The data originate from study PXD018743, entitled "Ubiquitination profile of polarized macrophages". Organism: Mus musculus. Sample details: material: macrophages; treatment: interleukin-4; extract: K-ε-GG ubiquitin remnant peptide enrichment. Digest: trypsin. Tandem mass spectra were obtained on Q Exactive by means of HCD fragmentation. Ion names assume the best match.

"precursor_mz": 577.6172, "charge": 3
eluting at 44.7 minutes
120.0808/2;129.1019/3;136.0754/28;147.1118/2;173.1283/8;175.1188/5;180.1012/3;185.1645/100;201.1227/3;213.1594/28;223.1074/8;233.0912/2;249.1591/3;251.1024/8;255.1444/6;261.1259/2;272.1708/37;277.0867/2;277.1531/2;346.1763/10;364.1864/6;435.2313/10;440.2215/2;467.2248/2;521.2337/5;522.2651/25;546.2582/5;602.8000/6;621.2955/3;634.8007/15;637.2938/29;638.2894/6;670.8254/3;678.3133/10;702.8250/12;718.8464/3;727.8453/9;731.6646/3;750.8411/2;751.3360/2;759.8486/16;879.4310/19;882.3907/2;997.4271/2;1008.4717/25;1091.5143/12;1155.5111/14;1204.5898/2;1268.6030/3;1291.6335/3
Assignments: 175.1188 -> y1 +R | 272.1708 -> y2 +P | 435.2313 -> y3 +Y | 522.2651 -> y4 +S | 637.2938 -> y5 +D | 879.4310 -> y6 +K(gg) | 440.2215 -> y6^2+ | 1008.4717 -> y7 +E | 1155.5111 -> y8 +M(ox) | 1268.6030 -> y9 +L | 634.8007 -> y9^2+ | 678.3133 -> y10^2+ +S | 759.8486 -> y11^2+ +Y | 213.1594 -> b2 +VI | 255.1444 -> y2-NH3 | 1091.5143 -> y8-CH4SO | 1204.5898 -> y9-CH4SO | 602.8000 -> y9-CH4SO^2+ | 1291.6335 -> y10-CH4SO | 727.8453 -> y11-CH4SO^2+ | 750.8411 -> y11-H2O^2+ | 751.3360 -> y11-NH3^2+ | 185.1645 -> a2 | 173.1283 -> SL-CO internal | 201.1227 -> SL internal | 223.1074 -> YS-CO internal | 233.0912 -> YS-H2O internal | 249.1591 -> IY-CO internal | 251.1024 -> YS internal | 261.1259 -> LM(ox) internal | 277.0867 -> M(ox)E internal | 277.1531 -> IY internal | 346.1763 -> IYS-H2O internal | 364.1864 -> IYS internal | 136.0754 -> imm Y
Call: VIYSLM(ox)EK(gg)DSYPR
Confidence in the match: near certain
Not ruled out: nothing close
Formula: C76H119N19O25S | Bonds covered: 11 of 12 | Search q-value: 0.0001 | Source protein: Regulator of G-protein signaling 1 (Rgs1, Q9JL25) | Protein positions: 177-189 | Species: Mus musculus | Neutral mass: 1729.830 Da | Stretches of unproven order: V1-I2